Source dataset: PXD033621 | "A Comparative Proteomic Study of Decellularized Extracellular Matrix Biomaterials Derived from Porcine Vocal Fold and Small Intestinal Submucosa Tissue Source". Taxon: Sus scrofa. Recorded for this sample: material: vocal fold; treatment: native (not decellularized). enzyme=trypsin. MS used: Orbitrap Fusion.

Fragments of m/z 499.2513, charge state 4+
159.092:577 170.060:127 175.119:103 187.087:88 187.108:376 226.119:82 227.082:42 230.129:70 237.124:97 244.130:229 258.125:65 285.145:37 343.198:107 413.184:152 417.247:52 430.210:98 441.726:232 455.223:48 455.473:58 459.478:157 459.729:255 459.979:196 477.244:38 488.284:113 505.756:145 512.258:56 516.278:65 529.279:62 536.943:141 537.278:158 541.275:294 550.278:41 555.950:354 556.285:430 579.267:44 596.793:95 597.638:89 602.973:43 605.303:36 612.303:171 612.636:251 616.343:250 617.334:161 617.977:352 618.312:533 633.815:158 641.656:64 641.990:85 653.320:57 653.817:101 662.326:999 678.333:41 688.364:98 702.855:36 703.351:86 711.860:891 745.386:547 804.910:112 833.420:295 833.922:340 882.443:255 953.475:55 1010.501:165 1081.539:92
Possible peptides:
1. AAWGK(cm)VGGQAGAHGAEALER (0.75)
Neutral mass: 1992.976 Da
Ion assignments:
| m/z | ion |
|---|---|
| 662.326 | y14^2 |
| 711.860 | y15^2 |
| 159.092 | W immonium |
| 745.386 | y7 |
| 618.312 | y18^3 13C |
| 556.285 | y17^3 13C |
| 555.950 | y17^3 |
| 617.977 | y18^3 |
| 833.922 | y17^2 13C |
| 833.420 | y17^2 |
| 541.275 | y11^2 |
| 882.443 | y8 |
| 441.726 | y8^2 |
| 244.130 | GK(cm) internal |
| 1010.501 | y10 |
| 537.278 | y16^3 13C |
| 633.815 | y13^2 |
| 505.756 | y10^2 |
| 536.943 | y16^3 |
| 488.284 | y4 |
| 804.910 | y16^2 |
| 343.198 | GK(cm)V internal |
| 175.119 | y1 |
| 653.817 | b14^2 |
| 688.364 | y6 |
| 430.210 | WGK(cm) internal |
| 596.793 | y12-NH3^2 |
| 1081.539 | y11 |
| 703.351 | y15-NH3^2 |
| 641.990 | y19^3 13C |
| 230.129 | AW-CO internal |
| 258.125 | AW internal |
| 641.656 | y19^3 |
| 529.279 | WGK(cm)V internal |
| 653.320 | y14-H2O^2 |
| 512.258 | b11-H2O^2 |
| 953.475 | y9 |
| 417.247 | y3 |
| 477.244 | y9^2 |
| 605.303 | y12^2 |
| 702.855 | y15-H2O^2 |